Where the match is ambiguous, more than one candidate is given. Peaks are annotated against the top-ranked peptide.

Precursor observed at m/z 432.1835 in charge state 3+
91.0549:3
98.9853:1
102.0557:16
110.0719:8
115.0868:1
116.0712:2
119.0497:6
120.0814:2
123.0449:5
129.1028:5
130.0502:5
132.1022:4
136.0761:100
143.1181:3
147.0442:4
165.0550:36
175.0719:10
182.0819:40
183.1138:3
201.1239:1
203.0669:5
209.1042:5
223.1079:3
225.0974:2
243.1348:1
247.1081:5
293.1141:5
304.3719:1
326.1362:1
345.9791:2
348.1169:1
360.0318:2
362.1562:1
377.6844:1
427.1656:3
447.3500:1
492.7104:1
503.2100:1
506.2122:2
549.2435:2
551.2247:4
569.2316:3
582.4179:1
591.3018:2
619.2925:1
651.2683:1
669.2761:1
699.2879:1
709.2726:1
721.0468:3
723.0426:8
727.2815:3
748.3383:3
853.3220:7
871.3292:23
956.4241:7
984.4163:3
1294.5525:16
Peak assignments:
  182.0819 y1
  203.0669 b2
  727.2815 b6
  871.3292 b8
  984.4163 b9
  492.7104 b9++
  293.1141 y2-H2O
  348.1169 b3-H2O
  709.2726 b6-H2O
  853.3220 b8-H2O
  427.1656 b8-H2O++
  175.0719 a2
  699.2879 a6
  956.4241 a9
  225.0974 SH internal
  243.1348 LE internal
  362.1562 SHH internal
  102.0557 imm(E)
  110.0719 imm(H)
  136.0761 imm(Y)
Peptide call: DSYSHHSGLEY (prob. 0.99)
Chemical formula: C56H75N15O21
Monoisotopic mass: 1293.5262 Da
Precursor error: +1.9 ppm
Intensity explained: 61%
Backbone bonds with an ion: 5 of 10
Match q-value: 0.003
Organism: Homo sapiens
Order taken from the database: D1-S2, Y3-H6, S7-G8

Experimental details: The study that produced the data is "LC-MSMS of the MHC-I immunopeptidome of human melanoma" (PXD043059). Organism: Homo sapiens. Experimental condition: extract: MHC class I immunoprecipitated peptides. A protease was not used on the sample before the peptides were measured. Data acquired on orbitrap.